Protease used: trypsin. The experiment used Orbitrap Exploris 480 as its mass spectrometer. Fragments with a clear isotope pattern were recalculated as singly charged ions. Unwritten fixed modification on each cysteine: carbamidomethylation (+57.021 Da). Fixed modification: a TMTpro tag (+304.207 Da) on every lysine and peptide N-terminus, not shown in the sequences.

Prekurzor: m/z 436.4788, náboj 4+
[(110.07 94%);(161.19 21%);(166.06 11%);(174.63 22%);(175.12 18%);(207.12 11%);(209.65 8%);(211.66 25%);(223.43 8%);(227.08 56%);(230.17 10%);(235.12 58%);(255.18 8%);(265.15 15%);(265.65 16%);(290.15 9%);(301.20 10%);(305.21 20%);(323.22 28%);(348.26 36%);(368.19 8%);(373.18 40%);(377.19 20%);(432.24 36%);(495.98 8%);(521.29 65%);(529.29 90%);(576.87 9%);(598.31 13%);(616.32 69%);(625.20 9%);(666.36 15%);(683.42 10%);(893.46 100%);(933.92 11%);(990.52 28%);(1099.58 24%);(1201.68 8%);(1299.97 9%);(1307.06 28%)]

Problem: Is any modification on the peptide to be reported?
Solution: Negative.

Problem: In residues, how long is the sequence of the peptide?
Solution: A total of 12 residues.

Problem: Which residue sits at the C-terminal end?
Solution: Arginine [R].

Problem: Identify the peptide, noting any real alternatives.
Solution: TDTRDPHSPWAR
Probability correct: 0.99

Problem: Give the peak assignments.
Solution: 110.07 is imm H; 175.12 is y1; 207.12 is int(PH-CO); 235.12 is int(PH); 265.15 is y4 2+; 305.21 is tag ion; 368.19 is y6-H2O 2+; 373.18 is int(DTR); 377.19 is y6 2+; 432.24 is y3; 521.29 is b2; 529.29 is y4; 598.31 is y5-H2O; 616.32 is y5; 893.46 is b5; 990.52 is b6

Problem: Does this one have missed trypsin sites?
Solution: n = 1; after R4.